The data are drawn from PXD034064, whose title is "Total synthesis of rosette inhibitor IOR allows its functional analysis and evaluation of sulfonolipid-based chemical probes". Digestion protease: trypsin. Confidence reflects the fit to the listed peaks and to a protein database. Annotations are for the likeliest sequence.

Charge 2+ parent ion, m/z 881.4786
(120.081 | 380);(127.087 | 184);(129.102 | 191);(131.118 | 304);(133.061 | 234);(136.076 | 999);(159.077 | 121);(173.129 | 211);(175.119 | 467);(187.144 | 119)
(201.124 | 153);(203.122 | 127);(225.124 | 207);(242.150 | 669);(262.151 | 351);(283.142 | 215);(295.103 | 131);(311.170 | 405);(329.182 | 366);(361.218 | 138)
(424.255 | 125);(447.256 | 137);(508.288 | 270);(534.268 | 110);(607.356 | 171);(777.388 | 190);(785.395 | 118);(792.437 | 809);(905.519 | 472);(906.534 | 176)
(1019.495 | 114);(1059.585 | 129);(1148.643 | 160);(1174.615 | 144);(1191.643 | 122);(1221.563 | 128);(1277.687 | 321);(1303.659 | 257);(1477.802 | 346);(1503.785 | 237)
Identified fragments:
m/z 792.437: y7
m/z 242.150: b2
m/z 905.519: y8
m/z 175.119: y1
m/z 311.170: b3-H2O
m/z 120.081: imm(F)
m/z 329.182: b3
m/z 262.151: y2
m/z 508.288: y4
m/z 1303.659: y11-NH3
m/z 1503.785: y13-NH3
m/z 173.129: int(SI-CO)
m/z 225.124: b2-NH3
m/z 607.356: y5
m/z 201.124: int(SI)
m/z 1174.615: y10-NH3
m/z 361.218: y3
m/z 1059.585: y9-NH3
m/z 424.255: b4-H2O
m/z 1191.643: y10
Peptide: LQSIEDK(+43.01)LGQVFVSR - 90%
Modified residues: carbamylation on K7
Calculated monoisotopic mass: 1760.9421 Da
Error: +0.3 ppm
Matched intensity: 58%
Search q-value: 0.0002
Organism: Salpingoeca rosetta
Order not fixed by the main ion series: L1-Q2, I4-E5, D6-K7, G9-Q10